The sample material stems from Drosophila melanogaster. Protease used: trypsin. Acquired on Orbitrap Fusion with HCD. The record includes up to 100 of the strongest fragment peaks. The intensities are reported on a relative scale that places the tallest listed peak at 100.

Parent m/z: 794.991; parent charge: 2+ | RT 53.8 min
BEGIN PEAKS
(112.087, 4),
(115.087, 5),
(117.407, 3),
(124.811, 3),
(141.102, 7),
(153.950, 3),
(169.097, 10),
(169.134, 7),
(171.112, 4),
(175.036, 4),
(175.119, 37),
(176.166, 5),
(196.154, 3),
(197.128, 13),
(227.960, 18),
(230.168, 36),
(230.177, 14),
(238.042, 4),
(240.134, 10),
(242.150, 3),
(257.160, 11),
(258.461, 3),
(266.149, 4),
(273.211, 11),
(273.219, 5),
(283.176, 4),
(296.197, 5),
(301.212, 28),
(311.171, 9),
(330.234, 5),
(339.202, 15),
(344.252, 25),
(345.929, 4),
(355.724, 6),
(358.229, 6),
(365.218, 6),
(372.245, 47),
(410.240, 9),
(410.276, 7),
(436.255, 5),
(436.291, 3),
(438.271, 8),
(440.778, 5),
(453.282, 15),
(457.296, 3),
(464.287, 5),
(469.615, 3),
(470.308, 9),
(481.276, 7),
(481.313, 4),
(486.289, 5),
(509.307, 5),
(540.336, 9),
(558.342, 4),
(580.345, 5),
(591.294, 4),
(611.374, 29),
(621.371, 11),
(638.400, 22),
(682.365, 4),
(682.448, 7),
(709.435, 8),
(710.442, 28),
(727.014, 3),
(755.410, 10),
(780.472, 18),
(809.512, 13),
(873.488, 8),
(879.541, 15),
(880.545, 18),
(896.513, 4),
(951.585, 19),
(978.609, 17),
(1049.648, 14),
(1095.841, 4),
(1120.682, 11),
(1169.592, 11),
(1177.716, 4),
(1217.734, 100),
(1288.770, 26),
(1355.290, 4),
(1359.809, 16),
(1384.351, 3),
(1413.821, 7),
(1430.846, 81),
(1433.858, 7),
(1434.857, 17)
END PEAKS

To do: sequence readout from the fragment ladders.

The precursor is at m/z 794.991, its charge is 2+, and its neutral mass is 1587.967 Da.

y ladder as read from the C-terminus, with water plus a proton (19.018) as the base:
y1 175.119: +156.101 = R
y 470.308: +295.189 = a gap (residues unknown)
y 638.400: +168.092 = a gap (could be A + P, in either order)
y 709.435: +71.035 = A
y 780.472: +71.037 = A
y 879.541: +99.069 = V
y 978.609: +99.068 = V
y 1049.648: +71.039 = A
y 1120.682: +71.034 = A
y 1217.734: +97.052 = P
y 1288.770: +71.036 = A
Remainder from the last y ion to MH+: 300.20 = A with the terminal +229.16

b fragments, read from the N-terminus, starting with one proton (1.007):
b1 301.212: +300.205 = A with the terminal +229.16
b2 372.245: +71.033 = A
b4 540.336: +168.091 = a gap (could be A + P, in either order)
b5 611.374: +71.038 = A
b6 710.442: +99.068 = V
b7 809.512: +99.070 = V
b8 880.545: +71.033 = A
b9 951.585: +71.040 = A

Together the steps give [+229.1629]-AAPAAVVAA[168.092][295.189]R, with each open stretch written as its mass.

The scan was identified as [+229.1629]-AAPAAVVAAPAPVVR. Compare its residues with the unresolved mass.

Gap 168.092 -> PA (168.090)
Gap 295.189 -> PVV (295.190)
The peptide's calculated mass is 1587.966 Da.

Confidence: 99%
Explained peaks: [(112.09, "imm R-NH3"), (141.10, "int AP-CO"), (169.10, "int AP"), (169.13, "int PV-CO"), (171.11, "int AV"), (175.12, "y1+"), (197.13, "int PV"), (230.17, "intact tag"), (240.13, "int APA"), (242.15, "int AAV"), (257.16, "y2-NH3+"), (266.15, "int PAP"), (273.21, "a1+"), (296.20, "int PVV"), (301.21, "b1+"), (311.17, "int APAA"), (339.20, "int PAAV"), (344.25, "a2+"), (365.22, "int PAPV"), (372.25, "b2+"), (438.27, "int PAAVV"), (453.28, "y4-NH3+"), (464.29, "int PAPVV"), (470.31, "y4+"), (509.31, "int PAAVVA"), (540.34, "b4+"), (611.37, "b5+"), (621.37, "y6-NH3+"), (638.40, "y6+"), (682.45, "a6+"), (709.44, "y7+"), (710.44, "b6+"), (780.47, "y8+"), (809.51, "b7+"), (879.54, "y9+"), (880.55, "b8+"), (951.59, "b9+"), (978.61, "y10+"), (1049.65, "y11+"), (1120.68, "y12+"), (1217.73, "y13+"), (1288.77, "y14+")]